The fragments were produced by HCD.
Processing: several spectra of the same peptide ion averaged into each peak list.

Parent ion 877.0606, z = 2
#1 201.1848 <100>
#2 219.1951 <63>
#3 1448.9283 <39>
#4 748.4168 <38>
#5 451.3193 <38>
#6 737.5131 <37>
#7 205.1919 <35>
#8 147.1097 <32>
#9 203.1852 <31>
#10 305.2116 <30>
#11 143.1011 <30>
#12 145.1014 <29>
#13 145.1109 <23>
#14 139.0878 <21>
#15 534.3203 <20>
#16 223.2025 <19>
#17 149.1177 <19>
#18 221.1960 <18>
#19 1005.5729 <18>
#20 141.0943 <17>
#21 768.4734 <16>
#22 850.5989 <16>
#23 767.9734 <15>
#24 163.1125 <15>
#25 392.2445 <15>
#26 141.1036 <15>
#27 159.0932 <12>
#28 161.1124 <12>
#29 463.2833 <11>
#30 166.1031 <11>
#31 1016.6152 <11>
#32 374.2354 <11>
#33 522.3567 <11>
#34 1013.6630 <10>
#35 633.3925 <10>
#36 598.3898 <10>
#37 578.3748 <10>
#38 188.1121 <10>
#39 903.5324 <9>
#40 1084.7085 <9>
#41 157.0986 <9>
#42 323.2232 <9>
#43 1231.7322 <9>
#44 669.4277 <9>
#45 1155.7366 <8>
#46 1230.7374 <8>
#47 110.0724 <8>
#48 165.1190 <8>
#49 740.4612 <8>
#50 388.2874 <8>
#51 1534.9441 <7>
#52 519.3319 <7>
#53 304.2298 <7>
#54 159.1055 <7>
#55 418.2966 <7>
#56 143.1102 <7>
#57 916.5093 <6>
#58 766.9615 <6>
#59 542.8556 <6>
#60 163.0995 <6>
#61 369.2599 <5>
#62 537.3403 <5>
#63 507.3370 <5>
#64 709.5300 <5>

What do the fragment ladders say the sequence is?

The precursor ion at m/z 877.0606 carries charge 2+, so its neutral mass is 1752.107 Da.

y ions: C-terminus first, starting mass water plus a proton (19.018):
y1 451.3193: +432.3015 = K(+304.21)
y2 598.3898: +147.0705 = F
y3 669.4277: +71.0379 = A
y4 740.4612: +71.0335 = A
y5 903.5324: +163.0712 = Y
y6 1016.6152: +113.0828 = L/I
Final y -> MH+: 736.50 = K(+304.21) with the terminal +304.21

Stepping through the b ions from the N-terminus, beginning from a proton (1.007):
b1 737.5131: +736.5058 = K(+304.21) with the terminal +304.21
b2 850.5989: +113.0858 = L/I
b3 1013.6630: +163.0641 = Y
b4 1084.7085: +71.0455 = A
b5 1155.7366: +71.0281 = A
Between the last b ion and the whole peptide (MH+ - H2O): 579.37 = maybe F + K(+304.21); order not shown

The matched sequence, [iTRAQ8plex]-K[iTRAQ8plex]IYAAFK[iTRAQ8plex], has a theoretical mass of 1752.107 Da. Telling L from I takes more than these masses.

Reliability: 99%
Peaks accounted for: 305.21: whole tag; 451.32: y1; 542.86: b4^2; 578.37: b5^2; 598.39: y2; 669.43: y3; 709.53: a1; 737.51: b1; 740.46: y4; 850.60: b2; 903.53: y5; 1013.66: b3; 1016.62: y6; 1084.71: b4; 1155.74: b5